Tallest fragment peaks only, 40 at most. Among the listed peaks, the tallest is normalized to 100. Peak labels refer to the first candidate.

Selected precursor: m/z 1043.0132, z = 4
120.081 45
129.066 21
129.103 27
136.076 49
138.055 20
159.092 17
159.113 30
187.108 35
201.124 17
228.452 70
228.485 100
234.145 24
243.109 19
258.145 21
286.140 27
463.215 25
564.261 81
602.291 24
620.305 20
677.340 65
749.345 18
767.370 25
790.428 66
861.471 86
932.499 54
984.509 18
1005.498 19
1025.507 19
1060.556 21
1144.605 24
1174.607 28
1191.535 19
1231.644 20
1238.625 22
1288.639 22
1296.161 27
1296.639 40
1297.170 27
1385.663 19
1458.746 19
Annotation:
y8: 861.471
y5: 564.261
y7: 790.428
y6: 677.340
y9: 932.499
immonium F: 120.081
b2: 187.108
a2: 159.113
y11: 1174.607
y24 2+: 1296.161
GID internal: 286.140
y1-H2O: 129.103
y4: 463.215
b7: 767.370
b6-H2O: 602.291
y21 2+: 1144.605
y2: 234.145
y23 2+: 1238.625
b3: 258.145
y10: 1060.556
b6: 620.305
NQ internal: 243.109
First choice: SVASQFFTQEEGPGIDGMTTSERVVDLLNQAALITNDSK
Confidence in the match: 90%
Other candidates: none found
Matched intensity: 60%
Bonds covered: 16 of 38
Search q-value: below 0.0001
Species: Homo sapiens
Stretches of unproven order: S1-V2, S4-F6, T8-I15, G17-M18, T19-L28, N36-D37, S38-K39

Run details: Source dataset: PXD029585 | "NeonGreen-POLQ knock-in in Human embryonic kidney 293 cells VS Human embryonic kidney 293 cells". Sample: Homo sapiens. Experimental condition: strain: HEK-293T; material: nuclear extract; extract: mNeonGreen-Trap immunoprecipitation. The protease used was trypsin. Data were collected with HCD fragmentation on Orbitrap Exploris 480.